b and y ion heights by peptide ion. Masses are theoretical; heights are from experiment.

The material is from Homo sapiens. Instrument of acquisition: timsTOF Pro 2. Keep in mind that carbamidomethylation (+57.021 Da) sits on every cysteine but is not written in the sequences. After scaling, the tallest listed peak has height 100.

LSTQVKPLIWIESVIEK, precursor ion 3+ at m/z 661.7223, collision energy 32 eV
389.239;36 (y3)
409.237;73 (y7^2)
434.269;81 (b8^2)
488.308;67 (y4)
502.277;100 (y8^2)
529.298;53 (b5)
575.340;41 (y5)
583.850;47 (b10^2)
657.393;43 (b6)
663.887;64 (y11^2)
704.383;30 (y6)
777.469;35 (y13^2)
817.467;83 (y7)
841.498;32 (y14^2)
867.530;26 (b8)
892.022;32 (y15^2)
935.538;49 (y16^2)
980.614;34 (b9)
1003.546;34 (y8)
1116.630;37 (y9)
1166.693;39 (b10)
1326.767;16 (y11)

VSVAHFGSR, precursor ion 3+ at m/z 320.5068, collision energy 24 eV
262.151;14 (y2)
302.154;31 (y5^2)
319.172;32 (y3)
337.672;30 (y6^2)
387.206;36 (y7^2)
430.722;28 (y8^2)
466.241;100 (y4)
603.300;34 (y5)
674.337;58 (y6)
773.405;24 (y7)

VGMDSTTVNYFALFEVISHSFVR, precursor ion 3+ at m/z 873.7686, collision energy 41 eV
403.165;50 (b4)
421.256;52 (y3)
472.769;56 (y8^2)
508.288;48 (y4)
645.347;46 (y5)
667.367;72 (y11^2)
702.885;17 (y12^2)
732.379;100 (y6)
776.420;44 (y13^2)
845.463;92 (y7)
857.951;48 (y14^2)
914.973;96 (y15^2)
944.531;42 (y8)
964.507;74 (y16^2)
1015.031;84 (y17^2)
1065.555;56 (y18^2)
1073.574;63 (y9)
1109.071;33 (y19^2)
1166.584;53 (y20^2)
1220.642;40 (y10)
1232.104;32 (y21^2)
1333.726;17 (y11)

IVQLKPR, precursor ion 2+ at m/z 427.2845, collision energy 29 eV
213.160;39 (b2)
400.267;40 (y3)
513.351;19 (y4)
641.409;100 (y5)
740.478;28 (y6)

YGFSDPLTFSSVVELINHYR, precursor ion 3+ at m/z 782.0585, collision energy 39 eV
221.092;45 (b2)
295.146;37 (y4^2)
338.182;53 (y2)
368.160;49 (b3)
455.193;14 (b4)
475.241;22 (y3)
522.285;32 (y8^2)
570.219;31 (b5)
571.819;32 (y9^2)
589.284;69 (y4)
615.336;20 (y10^2)
658.852;49 (y11^2)
667.272;21 (b6)
702.368;40 (y5)
732.386;22 (y12^2)
780.356;15 (b7)
782.910;41 (y13^2)
815.452;43 (y6)
839.452;68 (y14^2)
881.404;29 (b8)
887.978;100 (y15^2)
944.495;52 (y7)
945.491;38 (y16^2)
989.007;41 (y17^2)
1043.563;47 (y8)
1062.542;21 (y18^2)
1091.052;28 (y19^2)
1142.632;16 (y9)
1229.664;14 (y10)
1301.605;17 (b12)
1316.696;13 (y11)
1564.812;14 (y13)

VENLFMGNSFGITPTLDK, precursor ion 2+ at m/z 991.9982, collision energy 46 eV
229.118;20 (b2)
343.161;33 (b3)
456.245;39 (b4)
573.324;57 (y5)
603.314;43 (b5)
674.372;40 (y6)
734.354;33 (b6)
787.456;18 (y7)
791.376;21 (b7)
844.477;30 (y8)
905.419;19 (b8)
991.546;100 (y9)
992.451;43 (b9)
1078.578;12 (y10)
1249.642;33 (y12)
1380.683;8 (y13)
1410.672;8 (b13)
1527.751;22 (y14)

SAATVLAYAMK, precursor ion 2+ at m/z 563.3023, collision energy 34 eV
230.114;100 (b3)
331.161;92 (b4)
349.190;69 (y3)
430.230;43 (b5)
512.254;35 (y4)
583.291;68 (y5)
696.375;59 (y6)
795.443;75 (y7)
896.491;77 (y8)
967.528;81 (y9)
1038.565;60 (y10)

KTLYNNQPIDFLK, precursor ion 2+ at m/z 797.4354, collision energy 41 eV
343.234;100 (b3)
407.265;42 (y3)
506.297;66 (b4)
522.292;41 (y4)
635.376;56 (y5)
732.429;97 (y6)
860.488;20 (y7)
862.442;44 (b7)
974.531;31 (y8)
1072.579;50 (b9)
1088.573;61 (y9)
1251.637;18 (y10)
1334.674;24 (b11)

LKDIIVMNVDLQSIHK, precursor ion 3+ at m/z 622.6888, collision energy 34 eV
284.172;80 (y2)
357.213;58 (b3)
363.219;5 (y6^2)
397.256;26 (y3)
407.249;66 (b7^2)
470.297;49 (b4)
484.288;74 (y4)
527.288;49 (y9^2)
571.318;54 (b10^2)
583.381;86 (b5)
592.808;35 (y10^2)
612.346;38 (y5)
642.342;66 (y11^2)
682.450;77 (b6)
691.889;63 (b12^2)
698.884;71 (y12^2)
725.430;92 (y6)
735.405;34 (b13^2)
812.940;46 (y14^2)
813.490;100 (b7)
840.457;70 (y7)
876.987;48 (y15^2)
927.533;62 (b8)
939.526;47 (y8)
1026.602;21 (b9)
1053.569;76 (y9)
1141.629;55 (b10)
1184.609;41 (y10)
1254.713;18 (b11)
1283.678;20 (y11)
1396.762;28 (y12)

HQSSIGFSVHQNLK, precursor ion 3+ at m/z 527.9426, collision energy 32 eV
266.125;39 (b2)
353.157;36 (b3)
440.189;44 (b4)
486.767;12 (y8^2)
502.298;39 (y4)
515.277;66 (y9^2)
540.765;30 (b10^2)
553.273;30 (b5)
604.794;76 (b11^2)
610.294;38 (b6)
639.357;100 (y5)
658.852;59 (y12^2)
661.815;64 (b12^2)
718.357;54 (b13^2)
722.881;65 (y13^2)
738.426;45 (y6)
757.363;38 (b7)
825.458;34 (y7)
844.395;34 (b8)
943.463;11 (b9)
972.526;18 (y8)
1029.548;29 (y9)
1142.632;14 (y10)
1229.664;22 (y11)

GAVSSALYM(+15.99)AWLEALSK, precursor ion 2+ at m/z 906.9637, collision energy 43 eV
473.235;53 (b6)
547.309;56 (y5)
586.320;48 (b7)
660.393;60 (y6)
749.383;66 (b8)
846.472;61 (y7)
896.418;10 (b9)
917.509;49 (y8)
967.455;50 (b10)
1064.544;100 (y9)
1227.608;52 (y10)
1266.619;37 (b12)
1340.692;20 (y11)
1498.761;8 (y13)

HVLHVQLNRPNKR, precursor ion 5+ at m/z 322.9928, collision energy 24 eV
209.132;41 (y3^2)
244.142;46 (b4^2)
293.677;73 (b5^2)
303.214;62 (y2)
350.219;71 (b3)
357.706;61 (b6^2)
392.730;38 (y6^2)
417.257;33 (y3)
449.272;100 (y7^2)
471.269;60 (b8^2)
487.278;35 (b4)
513.302;56 (y8^2)
514.310;66 (y4)
549.320;30 (b9^2)
562.836;39 (y9^2)
586.346;31 (b5)
714.405;27 (b6)
1308.728;4 (b11)